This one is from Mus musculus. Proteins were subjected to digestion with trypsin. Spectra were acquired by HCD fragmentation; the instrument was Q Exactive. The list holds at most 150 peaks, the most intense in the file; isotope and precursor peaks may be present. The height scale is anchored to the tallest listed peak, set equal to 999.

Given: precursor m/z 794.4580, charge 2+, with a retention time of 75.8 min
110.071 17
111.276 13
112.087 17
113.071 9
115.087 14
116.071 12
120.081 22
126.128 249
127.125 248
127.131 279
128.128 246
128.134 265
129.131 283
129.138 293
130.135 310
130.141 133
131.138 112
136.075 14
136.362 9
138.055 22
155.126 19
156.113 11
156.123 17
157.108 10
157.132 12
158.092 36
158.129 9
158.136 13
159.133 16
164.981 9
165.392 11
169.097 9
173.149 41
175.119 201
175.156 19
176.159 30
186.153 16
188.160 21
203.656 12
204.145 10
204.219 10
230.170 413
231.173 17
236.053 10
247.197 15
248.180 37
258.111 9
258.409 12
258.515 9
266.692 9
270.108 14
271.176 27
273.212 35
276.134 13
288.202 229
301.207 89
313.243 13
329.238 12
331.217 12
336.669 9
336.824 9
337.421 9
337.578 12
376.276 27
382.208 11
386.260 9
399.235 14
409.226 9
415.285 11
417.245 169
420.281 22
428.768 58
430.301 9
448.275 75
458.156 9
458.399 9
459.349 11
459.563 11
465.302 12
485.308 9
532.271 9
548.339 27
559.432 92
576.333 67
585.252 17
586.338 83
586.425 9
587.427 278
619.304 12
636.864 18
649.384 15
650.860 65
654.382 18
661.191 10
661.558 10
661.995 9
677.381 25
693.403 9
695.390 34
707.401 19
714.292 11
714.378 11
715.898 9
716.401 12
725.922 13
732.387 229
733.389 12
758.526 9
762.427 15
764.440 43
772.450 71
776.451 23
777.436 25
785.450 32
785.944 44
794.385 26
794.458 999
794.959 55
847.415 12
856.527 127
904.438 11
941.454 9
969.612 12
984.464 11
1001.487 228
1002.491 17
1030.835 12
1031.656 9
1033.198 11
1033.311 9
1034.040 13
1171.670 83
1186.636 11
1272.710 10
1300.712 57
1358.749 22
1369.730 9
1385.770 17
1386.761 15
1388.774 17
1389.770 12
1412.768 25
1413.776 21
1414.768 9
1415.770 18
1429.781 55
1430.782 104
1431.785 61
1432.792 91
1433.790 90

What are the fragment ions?
- 112.087: immonium R-NH3
- 126.128: reporter
- 127.125: reporter
- 127.131: reporter
- 128.128: reporter
- 128.134: reporter
- 129.131: reporter
- 129.138: reporter
- 130.135: reporter
- 130.141: reporter
- 131.138: reporter
- 157.108: y(1)-H2O+
- 158.092: y(1)-NH3+
- 175.119: y(1)+
- 230.170: tag ion
- 231.173: tag ion 13C
- 270.108: internal-PGD
- 271.176: y(2)-NH3+
- 288.202: y(2)+
- 399.235: y(3)-H2O+
- 417.245: y(3)+
- 485.308: b(5)++
- 532.271: y(4)+
- 559.432: a(1)+
- 585.252: internal-PGDLSD
- 586.338: b(7)++
- 587.427: b(1)+
- 619.304: y(5)+
- 650.860: b(8)++
- 707.401: b(9)++
- 714.378: y(6)-H2O+
- 732.387: y(6)+
- 733.389: y(6)+ 13C
- 785.450: precursor-H2O++
- 785.944: precursor-NH3++
- 794.458: precursor++
- 794.959: precursor++ 13C
- 847.415: y(7)+
- 856.527: b(4)+
- 904.438: y(8)+
- 969.612: b(5)+
- 984.464: y(9)-NH3+
- 1001.487: y(9)+
- 1002.491: y(9)+ 13C
- 1171.670: b(7)+
- 1272.710: a(8)+
- 1300.712: b(8)+

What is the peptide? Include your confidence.
1. (+229.16)-K(+229.16)PGDLSDELR, near certain, 99%

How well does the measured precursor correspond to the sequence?
Error -1.2 ppm vs. calculated m/z 794.4590.

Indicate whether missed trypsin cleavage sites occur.
Missed sites: 0.

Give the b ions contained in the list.
b1, b4, b5, b7, b8 and b9.